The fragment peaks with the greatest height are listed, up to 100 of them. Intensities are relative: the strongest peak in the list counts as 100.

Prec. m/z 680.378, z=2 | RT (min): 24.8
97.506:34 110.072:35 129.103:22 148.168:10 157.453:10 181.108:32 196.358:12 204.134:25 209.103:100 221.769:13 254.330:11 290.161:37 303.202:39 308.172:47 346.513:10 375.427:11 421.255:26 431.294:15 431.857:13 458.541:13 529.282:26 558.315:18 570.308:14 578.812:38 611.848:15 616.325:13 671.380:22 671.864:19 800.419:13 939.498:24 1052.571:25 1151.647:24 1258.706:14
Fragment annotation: 204.134 [y2 +GK]; 303.202 [y3 +V]; 431.294 [y4 +K]; 939.498 [y8]; 1052.571 [y9 +L]; 1151.647 [y10 +V]; 611.848 [y11^2+ +A]; 209.103 [b2 +HA]; 308.172 [b3 +V]; 421.255 [b4 +L]; 558.315 [b5 +H]; 800.419 [b7 +NQ]; 529.282 [b9^2+ +EK]; 578.812 [b10^2+ +V]; 129.103 [y1-H2O]; 290.161 [b3-H2O]; 570.308 [b10-NH3^2+]; 181.108 [a2]; 671.380 [p-H2O^2+]; 671.864 [p-NH3^2+]; 110.072 [H immonium]
Peptide: HAVLHNQEKVGK
Assignment confidence: very high, 99%
Modified residues: none
Chemical formula: C59H98N20O17
Theoretical neutral mass: 1358.7419 Da
Matched intensity: 79%
Precursor neutral mass: 1358.741 Da
Stretches of unproven order: N6-Q7, G11-K12

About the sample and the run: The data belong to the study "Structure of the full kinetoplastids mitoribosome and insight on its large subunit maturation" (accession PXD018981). Species in the dataset: Leishmania tarentolae and Trypanosoma cruzi cruzi. The peptides come from proteins digested with trypsin. MS/MS acquired on Q Exactive.